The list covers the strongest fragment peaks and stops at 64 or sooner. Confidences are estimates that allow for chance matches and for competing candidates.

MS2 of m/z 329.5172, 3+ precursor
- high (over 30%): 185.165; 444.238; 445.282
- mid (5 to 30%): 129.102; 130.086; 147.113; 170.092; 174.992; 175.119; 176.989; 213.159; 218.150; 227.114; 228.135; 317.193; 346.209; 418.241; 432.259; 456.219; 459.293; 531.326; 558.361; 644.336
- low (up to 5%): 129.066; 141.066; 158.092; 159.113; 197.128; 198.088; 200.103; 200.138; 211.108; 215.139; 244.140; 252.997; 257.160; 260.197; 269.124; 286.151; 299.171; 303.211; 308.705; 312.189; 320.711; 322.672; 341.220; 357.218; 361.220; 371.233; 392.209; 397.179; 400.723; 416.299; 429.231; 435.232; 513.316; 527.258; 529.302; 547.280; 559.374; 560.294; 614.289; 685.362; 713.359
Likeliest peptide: VSRPDASVR
Confidence: 0.99
Alternatives: none close
Modified residues: none; Elemental formula: C40H71N15O14; Precursor error: -0.7 ppm; Explained intensity: 38%; Order not shown by the fragments: none
Assignments: 175.119 is y1+, 361.220 is y3+, 432.259 is y4+, 547.280 is y5+, 644.336 is y6+, 322.672 is y6++, 400.723 is y7++, 444.238 is y8++, 713.359 is b7+, 158.092 is y1-NH3+, 257.160 is y2-NH3+, 392.209 is y7-NH3++, 435.232 is y8-H2O++, 159.113 is a2+, 685.362 is a7+, 456.219 is int SRPD

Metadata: The sample was taken from Arabidopsis thaliana. Sample conditions: strain: Col-0; genotype: wild type; material: thylakoid stroma lamellae fraction. Proteolysis: trypsin. Spectra were recorded on Q Exactive using HCD fragmentation.